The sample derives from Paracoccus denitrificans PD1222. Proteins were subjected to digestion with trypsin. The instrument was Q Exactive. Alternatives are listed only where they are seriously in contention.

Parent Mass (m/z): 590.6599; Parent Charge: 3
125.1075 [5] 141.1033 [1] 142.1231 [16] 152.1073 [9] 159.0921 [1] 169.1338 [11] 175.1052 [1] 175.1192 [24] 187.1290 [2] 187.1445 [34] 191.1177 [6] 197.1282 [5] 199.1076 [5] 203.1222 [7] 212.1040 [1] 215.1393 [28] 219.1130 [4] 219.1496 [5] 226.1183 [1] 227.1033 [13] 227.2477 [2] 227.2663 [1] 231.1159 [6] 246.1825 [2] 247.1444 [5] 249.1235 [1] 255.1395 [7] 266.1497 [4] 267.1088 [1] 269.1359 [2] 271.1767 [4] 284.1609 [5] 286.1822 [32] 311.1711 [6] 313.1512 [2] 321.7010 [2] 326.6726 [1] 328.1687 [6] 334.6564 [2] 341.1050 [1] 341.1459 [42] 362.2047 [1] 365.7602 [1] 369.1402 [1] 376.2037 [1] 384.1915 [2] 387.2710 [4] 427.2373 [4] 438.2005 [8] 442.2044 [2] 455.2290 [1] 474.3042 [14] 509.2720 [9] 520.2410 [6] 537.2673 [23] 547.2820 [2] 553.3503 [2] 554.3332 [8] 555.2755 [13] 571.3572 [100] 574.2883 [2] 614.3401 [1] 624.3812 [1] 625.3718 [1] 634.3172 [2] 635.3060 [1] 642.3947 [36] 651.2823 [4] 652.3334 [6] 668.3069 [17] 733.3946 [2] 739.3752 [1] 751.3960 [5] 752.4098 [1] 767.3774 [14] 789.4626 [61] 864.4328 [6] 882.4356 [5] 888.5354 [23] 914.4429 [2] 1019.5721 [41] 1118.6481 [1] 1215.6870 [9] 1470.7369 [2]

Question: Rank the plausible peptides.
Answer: LTPENPVMVFAPSVLR
Assignment confidence: firm
Next best: nothing close

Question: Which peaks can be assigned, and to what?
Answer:
175.1192,y1
187.1445,a2
191.1177,int. FA-CO
197.1282,b2-H2O
199.1076,int. TP
203.1222,int. VM-CO
212.1040,int. NP
215.1393,b2
219.1130,int. FA
219.1496,int. VF-CO
227.1033,int. PE
231.1159,int. VM
247.1444,int. VF
266.1497,int. PSV-H2O
271.1767,y2-NH3
284.1609,int. PSV
286.1822,y5++
311.1711,int. NPV
321.7010,y6++
328.1687,int. PVM
341.1459,int. PEN
387.2710,y3
427.2373,int. PVMV
438.2005,int. PENP
474.3042,y4
537.2673,b5-H2O
553.3503,y5-H2O
554.3332,y5-NH3
555.2755,b5
571.3572,y5
624.3812,y6-H2O
625.3718,y6-NH3
634.3172,b6-H2O
635.3060,b6-NH3
642.3947,y6
652.3334,b6
668.3069,int. PENPVM
733.3946,b7-H2O
751.3960,b7
789.4626,y7
864.4328,b8-H2O
882.4356,b8
888.5354,y8
1019.5721,y9
1118.6481,y10
1215.6870,y11

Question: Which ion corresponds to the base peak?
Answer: Identity of m/z 571.3572: y5 - the last 5 residues (PSVLR), charge 1+.

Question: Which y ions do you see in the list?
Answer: y1, y3, y4, y5, y6, y7, y8, y9, y10 and y11.